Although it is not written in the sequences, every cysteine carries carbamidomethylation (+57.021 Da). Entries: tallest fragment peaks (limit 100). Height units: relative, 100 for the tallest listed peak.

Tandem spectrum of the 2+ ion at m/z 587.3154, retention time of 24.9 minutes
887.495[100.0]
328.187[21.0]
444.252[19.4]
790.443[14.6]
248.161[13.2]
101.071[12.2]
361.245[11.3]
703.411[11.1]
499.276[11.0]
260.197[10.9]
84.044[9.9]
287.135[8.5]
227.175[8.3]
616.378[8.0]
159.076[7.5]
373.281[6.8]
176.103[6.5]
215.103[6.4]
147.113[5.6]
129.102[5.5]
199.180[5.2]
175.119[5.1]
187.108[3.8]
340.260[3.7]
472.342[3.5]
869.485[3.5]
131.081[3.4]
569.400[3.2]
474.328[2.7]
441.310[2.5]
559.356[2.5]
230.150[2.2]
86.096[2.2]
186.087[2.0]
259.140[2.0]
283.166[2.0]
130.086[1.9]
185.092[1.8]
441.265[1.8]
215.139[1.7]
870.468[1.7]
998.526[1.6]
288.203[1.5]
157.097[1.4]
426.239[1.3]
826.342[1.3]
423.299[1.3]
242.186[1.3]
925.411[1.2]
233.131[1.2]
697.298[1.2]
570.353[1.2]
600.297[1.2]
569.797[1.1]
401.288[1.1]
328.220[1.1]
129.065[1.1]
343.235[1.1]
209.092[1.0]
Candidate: TGQPSSGSALIR 99%
Explained intensity: 65%; Cleavages seen: 9 of 11; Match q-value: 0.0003; Precursor neutral mass: 1172.616 Da; Order not shown by the fragments: T1-G2, S8-A9
Ions assigned: {"Imm-Q-NH3": 84.044, "Imm-L/I": 86.096, "Imm-Q": 101.071, "a2": 131.081, "int. PS-CO": 157.097, "b2": 159.076, "y1": 175.119, "int. PS": 185.092, "int. GQ": 186.087, "int. LI-CO": 199.180, "int. LI": 227.175, "a3": 259.140, "b3": 287.135, "y2": 288.203, "y3": 401.288, "y9 2+": 444.252, "y10-H2O 2+": 499.276, "y5": 559.356, "y6": 616.378, "y7": 703.411, "y8": 790.443, "y9-H2O": 869.485, "y9-NH3": 870.468, "y9": 887.495, "y10-NH3": 998.526}

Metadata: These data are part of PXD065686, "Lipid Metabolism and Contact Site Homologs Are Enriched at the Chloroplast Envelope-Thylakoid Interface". Sample species: Lathyrus oleraceus. Sample details: material: chloroplast membrane fraction; extract: sucrose gradient membrane fraction, in-gel tryptic digest. The enzyme used for digestion was trypsin. The mass spectrometer was Orbitrap Eclipse.